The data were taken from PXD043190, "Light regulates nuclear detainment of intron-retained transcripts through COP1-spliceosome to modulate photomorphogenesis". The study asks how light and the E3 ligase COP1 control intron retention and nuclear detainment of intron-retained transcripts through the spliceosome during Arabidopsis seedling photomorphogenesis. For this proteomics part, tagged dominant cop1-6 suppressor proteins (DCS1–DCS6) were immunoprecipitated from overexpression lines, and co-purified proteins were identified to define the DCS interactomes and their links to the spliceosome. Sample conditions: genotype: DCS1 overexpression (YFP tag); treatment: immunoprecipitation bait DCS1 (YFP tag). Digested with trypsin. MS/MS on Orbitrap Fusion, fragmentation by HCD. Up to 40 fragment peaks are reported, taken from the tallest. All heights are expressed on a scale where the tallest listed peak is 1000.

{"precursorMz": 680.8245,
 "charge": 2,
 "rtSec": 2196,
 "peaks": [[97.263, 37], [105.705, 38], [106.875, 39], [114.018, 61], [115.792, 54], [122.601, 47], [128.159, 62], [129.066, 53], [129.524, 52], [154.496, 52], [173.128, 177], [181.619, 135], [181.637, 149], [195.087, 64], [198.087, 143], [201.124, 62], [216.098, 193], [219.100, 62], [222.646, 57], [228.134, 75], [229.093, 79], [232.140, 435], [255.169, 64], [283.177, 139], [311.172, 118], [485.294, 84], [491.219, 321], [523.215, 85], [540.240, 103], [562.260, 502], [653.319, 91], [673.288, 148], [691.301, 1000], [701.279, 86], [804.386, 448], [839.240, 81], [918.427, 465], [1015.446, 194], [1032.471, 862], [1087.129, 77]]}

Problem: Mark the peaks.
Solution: 232.140 = y2 +GR, 491.219 = y5 +GSD, 562.260 = y6 +A, 691.301 = y7 +E, 804.386 = y8 +L, 918.427 = y9 +N, 1032.471 = y10 +N, 129.066 = b2 +GA, 216.098 = b3 +S, 673.288 = y7-H2O, 1015.446 = y10-NH3, 198.087 = b3-H2O, 311.172 = b4-H2O, 540.240 = b6-NH3, 173.128 = internal SI-CO, 201.124 = internal SI, 228.134 = internal IN, 229.093 = internal NN

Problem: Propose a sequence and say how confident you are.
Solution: GASINNLEAGSDGR (high, 99%)

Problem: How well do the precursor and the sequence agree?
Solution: The calculated m/z comes out at 680.8262, for an error of -2.5 ppm.

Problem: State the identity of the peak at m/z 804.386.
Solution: m/z 804.386 is due to y8, that is, the last 8 residues (LEAGSDGR), charge 1+.

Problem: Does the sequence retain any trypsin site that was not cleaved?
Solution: Count: 0.